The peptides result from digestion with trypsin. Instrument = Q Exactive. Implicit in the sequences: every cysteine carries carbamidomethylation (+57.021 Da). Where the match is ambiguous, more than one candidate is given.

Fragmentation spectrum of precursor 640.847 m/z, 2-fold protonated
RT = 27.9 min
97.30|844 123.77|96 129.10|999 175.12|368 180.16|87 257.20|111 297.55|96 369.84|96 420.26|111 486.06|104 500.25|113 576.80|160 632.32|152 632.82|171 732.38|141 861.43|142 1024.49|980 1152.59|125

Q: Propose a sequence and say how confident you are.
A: {"KKYEEEVSLR": 0.99}

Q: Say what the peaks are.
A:
1024.49,y8
175.12,y1
632.82,parent-NH3++ isotope
576.80,y9++
632.32,parent-NH3++
861.43,y7
732.38,y6
1152.59,y9
420.26,b3
257.20,b2

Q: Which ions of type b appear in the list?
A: b2 and b3.

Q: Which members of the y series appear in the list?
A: y1, y6, y7, y8 and y9.